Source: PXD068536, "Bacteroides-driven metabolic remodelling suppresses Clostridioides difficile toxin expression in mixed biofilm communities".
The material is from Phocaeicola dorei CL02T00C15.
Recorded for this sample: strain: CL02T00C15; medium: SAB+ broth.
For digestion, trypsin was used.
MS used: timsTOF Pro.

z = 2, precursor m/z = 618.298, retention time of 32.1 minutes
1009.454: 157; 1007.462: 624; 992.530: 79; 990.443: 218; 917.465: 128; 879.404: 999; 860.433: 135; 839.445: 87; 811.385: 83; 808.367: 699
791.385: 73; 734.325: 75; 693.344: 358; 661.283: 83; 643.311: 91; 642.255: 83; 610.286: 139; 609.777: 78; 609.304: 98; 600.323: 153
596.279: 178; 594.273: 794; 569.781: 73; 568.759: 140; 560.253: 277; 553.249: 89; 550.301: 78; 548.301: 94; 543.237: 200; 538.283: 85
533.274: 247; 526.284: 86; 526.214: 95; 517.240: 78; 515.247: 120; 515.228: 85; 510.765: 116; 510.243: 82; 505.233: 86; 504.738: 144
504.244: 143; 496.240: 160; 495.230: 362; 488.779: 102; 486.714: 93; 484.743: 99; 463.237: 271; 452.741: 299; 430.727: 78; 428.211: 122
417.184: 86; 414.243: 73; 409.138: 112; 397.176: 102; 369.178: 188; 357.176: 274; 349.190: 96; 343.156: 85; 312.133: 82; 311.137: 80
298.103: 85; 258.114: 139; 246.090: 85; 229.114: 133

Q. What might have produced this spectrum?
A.
  VEQADVMNMAK (fairly high, 90%)

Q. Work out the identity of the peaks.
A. [(229.114, "b2"), (246.090, "MN internal"), (349.190, "y3"), (357.176, "b3"), (428.211, "b4"), (463.237, "y4"), (495.230, "y9-H2O(2+)"), (504.244, "y9(2+)"), (515.247, "a5"), (526.214, "b5-NH3"), (543.237, "b5"), (560.253, "y10-NH3(2+)"), (568.759, "y10(2+)"), (594.273, "y5"), (609.777, "precursor-NH3(2+)"), (693.344, "y6"), (808.367, "y7"), (879.404, "y8"), (990.443, "y9-NH3"), (1007.462, "y9")]

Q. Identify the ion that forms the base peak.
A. The ion y8 gives the peak at m/z 879.404; it corresponds to the last 8 residues (ADVMNMAK), charge 1+.

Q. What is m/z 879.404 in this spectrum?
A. The ion at m/z 879.404 is y8, corresponding to the last 8 residues (ADVMNMAK), charge 1+.

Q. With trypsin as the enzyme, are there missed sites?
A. It has none.

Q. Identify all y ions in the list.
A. y3, y4, y5, y6, y7, y8, y9 and y10.